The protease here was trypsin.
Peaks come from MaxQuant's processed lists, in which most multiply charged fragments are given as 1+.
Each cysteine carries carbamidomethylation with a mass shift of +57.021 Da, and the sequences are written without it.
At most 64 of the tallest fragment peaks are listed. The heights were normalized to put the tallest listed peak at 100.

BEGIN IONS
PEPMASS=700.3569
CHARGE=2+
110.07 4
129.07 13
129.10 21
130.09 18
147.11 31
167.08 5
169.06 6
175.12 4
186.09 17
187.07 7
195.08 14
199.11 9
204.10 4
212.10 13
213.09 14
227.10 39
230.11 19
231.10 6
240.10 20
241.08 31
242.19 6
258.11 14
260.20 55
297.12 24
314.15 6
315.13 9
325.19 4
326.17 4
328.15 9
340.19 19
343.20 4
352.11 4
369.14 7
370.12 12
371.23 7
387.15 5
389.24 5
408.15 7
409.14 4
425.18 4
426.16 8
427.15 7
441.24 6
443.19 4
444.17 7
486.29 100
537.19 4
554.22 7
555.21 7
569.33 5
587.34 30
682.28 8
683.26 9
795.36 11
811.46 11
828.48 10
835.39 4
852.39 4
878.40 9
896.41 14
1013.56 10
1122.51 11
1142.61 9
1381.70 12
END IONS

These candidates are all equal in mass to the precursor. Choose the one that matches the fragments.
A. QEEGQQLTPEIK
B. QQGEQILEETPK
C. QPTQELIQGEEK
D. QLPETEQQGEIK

A fits best. b and y ions matched in the spectrum: 11 for A, 3 for B, 1 for C and 3 for D.

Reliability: almost certain, 99%
Assignments: 129.10 [y(1)-18], 130.09 [y(1)-17], 147.11 [y(1)], 169.06 [int(EG-18)], 186.09 [int(GQ)], 187.07 [int(EG)], 199.11 [int(TP)], 227.10 [int(PE)], 230.11 [a(2)], 240.10 [b(2)-18], 241.08 [b(2)-17], 242.19 [y(2)-18], 258.11 [b(2)], 260.20 [y(2)], 297.12 [int(EGQ-18)], 314.15 [int(GQQ)], 315.13 [int(EGQ)], 325.19 [int(QLT-18)], 328.15 [int(TPE)], 340.19 [int(PEI)], 343.20 [int(QLT)], 369.14 [b(3)-18], 370.12 [b(3)-17], 371.23 [y(3)-18], 387.15 [b(3)], 389.24 [y(3)], 426.16 [b(4)-18], 427.15 [b(4)-17], 441.24 [int(LTPE)], 443.19 [int(EGQQ)], 444.17 [b(4)], 486.29 [y(4)], 554.22 [b(5)-18], 555.21 [b(5)-17], 569.33 [y(5)-18], 587.34 [y(5)], 682.28 [b(6)-18], 683.26 [b(6)-17], 795.36 [b(7)-18], 811.46 [y(7)-17], 828.48 [y(7)], 896.41 [b(8)-18], 1013.56 [y(9)], 1122.51 [b(10)-18], 1142.61 [y(10)]